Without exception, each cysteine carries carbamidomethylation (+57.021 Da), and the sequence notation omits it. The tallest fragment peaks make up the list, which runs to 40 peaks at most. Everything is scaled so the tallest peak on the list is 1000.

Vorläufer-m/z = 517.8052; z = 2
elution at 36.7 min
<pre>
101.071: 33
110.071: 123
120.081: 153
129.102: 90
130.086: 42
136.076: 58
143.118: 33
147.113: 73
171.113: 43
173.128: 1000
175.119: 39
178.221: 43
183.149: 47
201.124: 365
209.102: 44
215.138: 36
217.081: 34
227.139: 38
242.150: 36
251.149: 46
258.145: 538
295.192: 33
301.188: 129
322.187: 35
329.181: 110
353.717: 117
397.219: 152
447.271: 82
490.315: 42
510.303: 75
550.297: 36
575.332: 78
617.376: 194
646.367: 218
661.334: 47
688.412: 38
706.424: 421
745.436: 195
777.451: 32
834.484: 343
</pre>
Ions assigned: 110.071 H immonium | 171.113 y(2)-H2O | 173.128 a(2) | 201.124 b(2) | 209.102 int HA | 242.150 y(3)-H2O | 251.149 int LH | 258.145 b(3) | 301.188 a(4) | 322.187 int LHA | 329.181 b(4) | 353.717 y(7)^2 | 397.219 y(4) | 447.271 int PVLH | 510.303 y(5) | 617.376 int PVLHAV | 706.424 y(7) | 834.484 y(9)
Candidate: SLGAPVLHAVA (prob. 99%)
Modified residues: none | Calculated mass: 1033.5920 Da | Mass error: +3.7 ppm | Cleavages seen: 5 of 10 | Precursor neutral mass: 1033.596 Da

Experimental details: Sample details: run type: standard; material: synthetic tryptic peptide pool. The instrument was Orbitrap Fusion ETD, and the fragmentation method was HCD. No biological sample was used; the peptides were synthesised.